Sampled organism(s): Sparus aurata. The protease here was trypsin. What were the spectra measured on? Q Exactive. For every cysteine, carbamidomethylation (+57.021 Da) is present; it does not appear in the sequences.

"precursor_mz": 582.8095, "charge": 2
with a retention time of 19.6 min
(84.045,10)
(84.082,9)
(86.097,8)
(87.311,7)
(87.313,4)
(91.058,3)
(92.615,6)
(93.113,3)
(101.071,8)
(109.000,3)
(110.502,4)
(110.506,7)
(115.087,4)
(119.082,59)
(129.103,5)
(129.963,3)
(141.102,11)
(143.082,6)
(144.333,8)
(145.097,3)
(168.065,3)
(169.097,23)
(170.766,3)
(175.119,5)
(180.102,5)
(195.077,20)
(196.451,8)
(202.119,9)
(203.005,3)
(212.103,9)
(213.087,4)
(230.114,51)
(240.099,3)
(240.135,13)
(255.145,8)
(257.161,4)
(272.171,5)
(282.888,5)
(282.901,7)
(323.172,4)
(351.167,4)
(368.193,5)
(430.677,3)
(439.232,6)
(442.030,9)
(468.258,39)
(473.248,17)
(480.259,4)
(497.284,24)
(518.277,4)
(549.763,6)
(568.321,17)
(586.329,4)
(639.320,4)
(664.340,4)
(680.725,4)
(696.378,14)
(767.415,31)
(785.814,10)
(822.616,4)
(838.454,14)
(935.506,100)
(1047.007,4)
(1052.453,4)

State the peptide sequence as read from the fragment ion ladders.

The precursor m/z of 582.8095 at charge 2+ translates to a neutral mass of 1163.604 Da.

y series from the C-terminal end, starting value H2O + H+ (19.018):
y1 175.119: +156.101 = R
y2 272.171: +97.052 = P
y4 497.284: +225.113 = a gap that fits P + Q (order open)
y5 568.321: +71.037 = A
y6 696.378: +128.057 = Q
y7 767.415: +71.037 = A
y8 838.454: +71.039 = A
y9 935.506: +97.052 = P
Spacing between the final y ion and MH+: 229.11 = a gap that fits Q + T (order open)

Combined: [gap 229.11]PAAQA[gap 225.113]PR. These steps give only the mass of each gap.

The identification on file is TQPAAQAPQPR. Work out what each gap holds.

229.11 Da is TQ, whose residues add up to 229.106.
225.113 Da is PQ, whose residues add up to 225.111.
Its calculated mass is 1163.605 Da, and the precursor gives 1163.604.

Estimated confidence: 0.99
Peak assignments: imm. Q-NH3 (84.045) | imm. Q (101.071) | AA-CO internal (115.087) | PA-CO internal (141.102) | AA internal (143.082) | PA internal (169.097) | y1 (175.119) | a2 (202.119) | b2-H2O (212.103) | b2-NH3 (213.087) | b2 (230.114) | PAA internal (240.135) | y2-NH3 (255.145) | y2 (272.171) | PQP internal (323.172) | QPAA internal (368.193) | PAAQA internal (439.232) | y9++ (468.258) | y4-NH3 (480.259) | y4 (497.284) | y5 (568.321) | y6 (696.378) | y7 (767.415) | y8 (838.454) | y9 (935.506)